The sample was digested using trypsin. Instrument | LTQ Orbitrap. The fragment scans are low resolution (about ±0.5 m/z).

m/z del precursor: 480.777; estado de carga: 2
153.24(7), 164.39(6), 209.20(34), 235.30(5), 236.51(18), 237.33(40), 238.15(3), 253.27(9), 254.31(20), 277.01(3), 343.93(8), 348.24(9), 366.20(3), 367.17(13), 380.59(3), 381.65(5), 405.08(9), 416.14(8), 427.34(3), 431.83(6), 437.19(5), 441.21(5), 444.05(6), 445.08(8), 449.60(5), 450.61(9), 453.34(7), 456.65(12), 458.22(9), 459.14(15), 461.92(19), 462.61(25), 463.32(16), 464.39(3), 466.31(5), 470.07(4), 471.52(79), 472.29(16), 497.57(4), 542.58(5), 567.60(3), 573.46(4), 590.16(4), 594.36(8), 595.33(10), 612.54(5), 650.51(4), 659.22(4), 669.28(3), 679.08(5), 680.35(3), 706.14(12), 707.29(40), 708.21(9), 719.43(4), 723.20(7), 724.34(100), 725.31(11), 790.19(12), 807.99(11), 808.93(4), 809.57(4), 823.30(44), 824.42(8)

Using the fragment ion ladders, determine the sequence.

From precursor m/z 480.777 and charge 2+, the neutral mass comes to 959.539 Da.

y series, read from the C-terminus, beginning at water plus a proton (19.018):
y ion 153.24: +134.22 = a gap that this step does not resolve
y ion 254.31: +101.07 = T
y ion 367.17: +112.86 = L/I
y ion 595.33: +228.16 = perhaps D + L/I, or E + V, or M + P, or N + N (order unknown)
y ion 724.34: +129.01 = E
y ion 823.30: +98.96 = V
From: last y ion; to: whole peptide (MH+); difference: 137.25 = H

b series | from N-terminus | start H+ (1.007):
b2 237.33: +236.32 = perhaps H + V (order unknown)
b3 366.20: +128.87 = E
b5 594.36: +228.16 = perhaps D + L/I, or E + V, or M + P, or N + N (order unknown)
b6 707.29: +112.93 = L/I
The last b ion falls 235.25 short of MH+ minus water, which corresponds to a gap that this step does not resolve

Result: HVE{228.16}LT{134.22}, incomplete where a mass is shown. L = Leu or Ile.

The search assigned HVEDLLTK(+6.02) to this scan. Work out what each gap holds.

The gap of 228.16 is DL, calculated 228.111.
The gap of 134.22 is K(+6.02), calculated 134.115.
Calculated mass 959.538 Da; observed 959.539 Da.

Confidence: high
Interpreted peaks: 724.34 -> y6; 471.52 -> precursor-H2O++; 823.30 -> y7; 237.33 -> b2; 707.29 -> b6; 209.20 -> a2; 254.31 -> y2; 463.32 -> y4-NH3 or b4-H2O; 367.17 -> y3; 790.19 -> b7-H2O; 725.31 -> y6 13C; 595.33 -> y5; 348.24 -> b3-H2O; 708.21 -> b6 13C; 594.36 -> b5; 824.42 -> y7 13C; 153.24 -> y1; 366.20 -> b3